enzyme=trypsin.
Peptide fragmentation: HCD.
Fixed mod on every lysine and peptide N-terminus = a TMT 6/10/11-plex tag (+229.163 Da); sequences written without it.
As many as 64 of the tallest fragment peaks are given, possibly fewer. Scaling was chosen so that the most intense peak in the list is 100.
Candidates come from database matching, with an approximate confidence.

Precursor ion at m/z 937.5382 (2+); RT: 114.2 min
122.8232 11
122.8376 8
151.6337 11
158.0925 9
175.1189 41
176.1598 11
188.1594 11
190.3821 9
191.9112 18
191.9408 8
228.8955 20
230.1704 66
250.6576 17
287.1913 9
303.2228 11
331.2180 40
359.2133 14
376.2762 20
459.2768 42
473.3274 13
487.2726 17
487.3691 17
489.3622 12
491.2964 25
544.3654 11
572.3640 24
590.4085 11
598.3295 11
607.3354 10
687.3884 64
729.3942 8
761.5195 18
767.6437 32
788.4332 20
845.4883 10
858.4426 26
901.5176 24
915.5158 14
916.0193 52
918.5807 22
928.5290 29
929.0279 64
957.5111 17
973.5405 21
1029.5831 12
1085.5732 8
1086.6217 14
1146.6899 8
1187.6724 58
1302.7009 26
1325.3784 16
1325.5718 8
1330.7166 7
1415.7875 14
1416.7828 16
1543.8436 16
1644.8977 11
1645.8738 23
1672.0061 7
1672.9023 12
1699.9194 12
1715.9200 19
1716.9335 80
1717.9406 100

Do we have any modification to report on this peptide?
No, none.

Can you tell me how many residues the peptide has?
The peptide is 14 residues long.

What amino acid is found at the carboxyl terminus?
R, that is, arginine.

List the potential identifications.
TQLDTIQTTVQQLR - probable, 90%

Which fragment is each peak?
230.1704 -> whole tag | 687.3884 -> b(4) | 929.0279 -> p-NH3^2 | 1187.6724 -> y(10) | 459.2768 -> b(2) | 175.1189 -> y(1) | 331.2180 -> b(1) | 928.5290 -> p-H2O^2 | 1302.7009 -> y(11) | 572.3640 -> b(3) | 901.5176 -> b(6) | 973.5405 -> y(8) | 788.4332 -> b(5) | 487.2726 -> y(8)^2 | 1416.7828 -> y(12) iso1 | 1543.8436 -> y(13) | 1415.7875 -> y(12) | 1086.6217 -> y(9) | 1029.5831 -> b(7) | 544.3654 -> a(3) | 303.2228 -> a(1) | 845.4883 -> y(7) | 158.0925 -> y(1)-NH3

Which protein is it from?
DUF2785 domain-containing protein (CYJ91_03290, A0AAP8J2X8), residues 2 to 15; the same sequence is also encoded elsewhere (other genes: 2).

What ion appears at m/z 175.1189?
The signal at m/z 175.1189 corresponds to y(1), namely the last residue (R), charge 1+.

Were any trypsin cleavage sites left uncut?
No.